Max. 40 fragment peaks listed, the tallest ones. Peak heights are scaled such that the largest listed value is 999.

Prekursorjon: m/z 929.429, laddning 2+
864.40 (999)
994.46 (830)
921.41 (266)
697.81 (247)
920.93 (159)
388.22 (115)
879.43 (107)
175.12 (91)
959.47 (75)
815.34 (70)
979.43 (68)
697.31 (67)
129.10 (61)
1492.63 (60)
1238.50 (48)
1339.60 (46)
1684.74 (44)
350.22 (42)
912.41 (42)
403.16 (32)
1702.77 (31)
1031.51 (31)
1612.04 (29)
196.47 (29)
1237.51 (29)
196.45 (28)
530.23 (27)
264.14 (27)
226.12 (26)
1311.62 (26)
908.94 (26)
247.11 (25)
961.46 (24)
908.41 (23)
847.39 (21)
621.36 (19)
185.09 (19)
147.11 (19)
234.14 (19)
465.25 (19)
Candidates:
* LVHDREEDGSSIC[+57.0215]NAR - probable, 90%
Mods: carbamidomethylation on C13 | Monoisotopic mass: 1856.8435 Da | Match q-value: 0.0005 | Precursor neutral mass: 1856.843 Da
Fragment ions: {"y1": 175.12, "b3": 350.22, "b4": 465.25, "DREE internal": 530.23, "y12++": 697.31, "y8-NH3": 847.39, "y8": 864.40, "b7": 879.43, "p-NH3++": 920.93, "y9": 979.43, "b8": 994.46, "y11": 1237.51}

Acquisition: This sample is of Sordaria macrospora origin. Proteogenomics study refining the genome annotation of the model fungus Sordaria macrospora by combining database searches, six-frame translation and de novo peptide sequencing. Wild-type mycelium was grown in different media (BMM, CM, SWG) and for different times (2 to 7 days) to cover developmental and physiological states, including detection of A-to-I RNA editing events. Sample details: strain: R19027 (wild type); genotype: wild type; genome: PRJNA391581; material: mycelium; time: 7 days; medium: BMM liquid medium; method: trypsin digestion, pH 8. The peptides result from digestion with trypsin.